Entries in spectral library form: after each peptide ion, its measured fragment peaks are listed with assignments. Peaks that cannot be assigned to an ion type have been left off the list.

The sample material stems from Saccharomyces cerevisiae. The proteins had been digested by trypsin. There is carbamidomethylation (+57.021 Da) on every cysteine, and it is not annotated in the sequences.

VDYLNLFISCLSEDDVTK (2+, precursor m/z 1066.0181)
215.103	20	b2
228.133	32	internal LN
248.160	27	y2
251.101	13	internal DY-28
279.098	19	internal DY
341.218	13	internal LNL
378.167	39	b3
447.134	17	internal SEDD
462.257	37	y4
491.252	16	b4
506.222	18	internal DYLN
577.283	38	y5
588.271	22	b5-17
706.326	18	y6
793.359	31	y7
1153.505	100	y10
1266.582	80	y11
1413.656	78	y12
1526.751	22	y13
1640.806	27	y14
Estimated confidence: 99%

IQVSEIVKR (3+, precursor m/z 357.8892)
102.055	22	E immonium
175.119	76	y1
286.187	21	y2-17
366.225	31	y6^2+
402.284	42	y3
471.278	20	y8-17^2+
515.367	58	y4
731.442	100	y6
Estimated confidence: 99%

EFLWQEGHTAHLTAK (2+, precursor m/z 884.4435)
147.112	18	y1
159.091	73	W immonium
218.149	24	y2
249.123	83	a2
259.107	23	b2-18
277.118	100	b2
300.170	19	internal LW
315.143	15	internal WQ
319.198	49	y3
390.203	47	b3
432.281	18	y4
569.341	33	y5
640.377	18	y6
681.337	14	y12-17^2+
689.842	23	y12^2+
741.423	44	y7
746.386	13	y13^2+
878.488	20	y8
935.504	49	y9
1064.542	53	y10
1175.575	43	y11-17
1192.607	25	y11
1378.680	23	y12
1379.687	26	y12 isotope
Estimated confidence: 99%

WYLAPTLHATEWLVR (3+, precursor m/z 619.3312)
159.091	59	W immonium
175.119	31	y1
209.104	11	internal HA
215.139	14	internal TL
322.154	81	a2
350.149	24	b2
506.274	32	y8^2+
661.863	99	y11^2+
697.382	33	y12^2+
803.440	58	y6
874.477	99	y7
1011.537	100	y8
1225.665	27	y10
1322.729	42	y11
Estimated confidence: 99%

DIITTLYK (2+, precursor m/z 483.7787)
129.102	8	y1-18
130.086	2	y1-17
136.076	3	Y immonium
147.113	5	y1
185.092	4	internal TT-18
187.144	3	internal IT-28
197.128	3	internal IT-18
201.123	100	a2
203.103	1	internal TT
215.139	5	internal IT
229.118	13	b2
292.166	2	y2-18
298.176	19	internal ITT-18
310.176	19	y2
316.187	6	internal ITT
423.260	6	y3
429.272	3	internal IITT
479.251	2	internal TTLY
524.308	7	y4
625.355	19	y5
720.428	2	y6-18
738.439	28	y6
Estimated confidence: 99%